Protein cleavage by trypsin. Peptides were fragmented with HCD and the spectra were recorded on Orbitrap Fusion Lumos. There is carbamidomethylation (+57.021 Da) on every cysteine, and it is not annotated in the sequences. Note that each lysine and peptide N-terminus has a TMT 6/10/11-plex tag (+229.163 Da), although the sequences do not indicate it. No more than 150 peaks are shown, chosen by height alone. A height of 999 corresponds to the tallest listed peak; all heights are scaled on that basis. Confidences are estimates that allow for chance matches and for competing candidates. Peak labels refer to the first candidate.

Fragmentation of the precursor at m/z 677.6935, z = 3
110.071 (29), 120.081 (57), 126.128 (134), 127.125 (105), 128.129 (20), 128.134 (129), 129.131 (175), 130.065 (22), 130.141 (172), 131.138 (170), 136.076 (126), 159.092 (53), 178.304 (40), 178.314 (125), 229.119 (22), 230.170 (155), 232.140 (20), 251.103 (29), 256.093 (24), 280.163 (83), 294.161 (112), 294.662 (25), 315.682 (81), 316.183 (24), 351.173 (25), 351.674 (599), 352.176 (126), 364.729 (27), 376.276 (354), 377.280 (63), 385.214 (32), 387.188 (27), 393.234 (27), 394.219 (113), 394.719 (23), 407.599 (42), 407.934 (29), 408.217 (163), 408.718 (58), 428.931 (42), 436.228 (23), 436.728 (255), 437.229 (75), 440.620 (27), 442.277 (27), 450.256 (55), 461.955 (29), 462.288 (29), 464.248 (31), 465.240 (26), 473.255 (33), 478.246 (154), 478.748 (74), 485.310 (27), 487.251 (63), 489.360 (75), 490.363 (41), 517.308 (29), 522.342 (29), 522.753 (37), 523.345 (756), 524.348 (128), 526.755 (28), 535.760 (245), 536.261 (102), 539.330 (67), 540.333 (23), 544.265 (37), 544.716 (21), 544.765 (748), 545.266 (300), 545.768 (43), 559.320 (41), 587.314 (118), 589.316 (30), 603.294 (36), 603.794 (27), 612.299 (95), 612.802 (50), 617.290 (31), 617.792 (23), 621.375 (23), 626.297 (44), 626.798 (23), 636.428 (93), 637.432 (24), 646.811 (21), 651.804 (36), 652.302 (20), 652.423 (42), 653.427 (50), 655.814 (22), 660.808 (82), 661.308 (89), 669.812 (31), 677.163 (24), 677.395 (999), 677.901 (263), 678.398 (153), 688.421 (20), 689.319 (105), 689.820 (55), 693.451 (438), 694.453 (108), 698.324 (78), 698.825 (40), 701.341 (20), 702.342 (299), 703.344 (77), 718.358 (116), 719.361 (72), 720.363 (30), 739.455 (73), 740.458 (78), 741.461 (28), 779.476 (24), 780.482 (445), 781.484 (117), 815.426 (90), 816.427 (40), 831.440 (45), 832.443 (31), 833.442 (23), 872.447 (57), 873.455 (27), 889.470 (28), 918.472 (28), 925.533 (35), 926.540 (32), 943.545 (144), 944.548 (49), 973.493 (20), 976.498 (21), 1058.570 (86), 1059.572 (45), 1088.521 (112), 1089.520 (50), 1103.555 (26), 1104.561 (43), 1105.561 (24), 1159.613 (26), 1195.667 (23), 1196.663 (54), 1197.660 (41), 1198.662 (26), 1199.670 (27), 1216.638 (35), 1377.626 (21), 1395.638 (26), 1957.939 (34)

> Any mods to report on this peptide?
No, none to report.

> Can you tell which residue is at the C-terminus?
K, lysine.

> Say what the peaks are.
376.276: y1 +K
523.345: y2 +F
636.428: y3 +I
693.451: y4 +G
780.482: y5 +S
943.545: y6 +Y
1058.570: y7 +D
1159.613: y8 +T
1216.638: y9 +G
393.234: b1 +Y
450.256: b2 +G
587.314: b3 +H
294.161: b3^2
702.342: b4 +D
351.674: b4^2
815.426: b5 +L
408.217: b5^2
872.447: b6 +G
436.728: b6^2
973.493: b7 +T
487.251: b7^2
1088.521: b8 +D
544.765: b8^2
626.297: b9^2 +Y
669.812: b10^2 +S
1395.638: b11 +G
698.324: b11^2
925.533: y6-H2O
478.246: b7-H2O^2
535.760: b8-H2O^2
617.290: b9-H2O^2
660.808: b10-H2O^2
1377.626: b11-H2O
689.319: b11-H2O^2
559.320: a3
229.119: int. DL
251.103: int. YS
387.188: int. DLGT
110.071: H immonium
120.081: F immonium
136.076: Y immonium
230.170: intact tag
126.128: tag reporter
127.125: tag reporter
128.129: tag reporter
128.134: tag reporter
129.131: tag reporter
130.141: tag reporter
131.138: tag reporter
294.662: b3^2 13C
352.176: b4^2 13C
377.280: y1 13C
408.718: b5^2 13C
437.229: b6^2 13C
478.748: b7-H2O^2 13C
524.348: y2 13C
536.261: b8-H2O^2 13C
545.266: b8^2 13C
545.768: b8^2 13C2
617.792: b9-H2O^2 13C
626.798: b9^2 13C
637.432: y3 13C
661.308: b10-H2O^2 13C
689.820: b11-H2O^2 13C
694.453: y4 13C
698.825: b11^2 13C
703.344: b4 13C
781.484: y5 13C
816.427: b5 13C
873.455: b6 13C
926.540: y6-H2O 13C
944.548: y6 13C
1059.572: y7 13C
1089.520: b8 13C

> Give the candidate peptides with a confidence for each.
YGHDLGTDYSGIFK (99%)

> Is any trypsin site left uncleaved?
None present.

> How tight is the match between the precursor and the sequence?
The theoretical m/z is 677.6911, which gives an error of +3.5 ppm.

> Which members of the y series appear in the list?
y1, y2, y3, y4, y5, y6, y7, y8 and y9.